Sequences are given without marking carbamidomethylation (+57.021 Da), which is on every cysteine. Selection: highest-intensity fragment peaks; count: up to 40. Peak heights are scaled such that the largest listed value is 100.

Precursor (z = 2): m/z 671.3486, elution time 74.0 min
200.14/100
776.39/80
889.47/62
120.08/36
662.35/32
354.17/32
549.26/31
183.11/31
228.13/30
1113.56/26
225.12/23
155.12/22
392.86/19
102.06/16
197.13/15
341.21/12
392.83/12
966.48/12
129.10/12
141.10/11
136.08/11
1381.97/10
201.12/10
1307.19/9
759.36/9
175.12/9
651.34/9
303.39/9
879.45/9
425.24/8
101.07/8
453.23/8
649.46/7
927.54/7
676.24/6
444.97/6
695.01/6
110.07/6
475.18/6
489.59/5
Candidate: [-17.0265]-QLEVLNLSGTER (90%)
Mods: cyclisation to pyroglutamate on the N-terminus
Formula: C57H96N16O21
Precursor mass error: -8.2 ppm
Matched intensity: 43%
Cleavages seen: 7 of 11
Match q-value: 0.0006
Protein match: Putative flightless-I (A0A3Q0KS46)
Organism: Schistosoma mansoni
Precursor neutral mass: 1340.683 Da
Order not shown by the fragments: Q1-L2, S8-E11
Peak labels:
- 776.39: y7
- 889.47: y8
- 662.35: y6
- 354.17: b3
- 549.26: y5
- 225.12: b2
- 102.06: E immonium
- 197.13: a2
- 759.36: y7-NH3
- 175.12: y1
- 425.24: a4
- 101.07: Q immonium
- 453.23: b4

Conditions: Biological source: Schistosoma mansoni. Conditions of this sample: material: esophageal fragment of adult worm; time: adult, 45 days after mouse infection. Digested with trypsin. Source instrument: Q Exactive HF.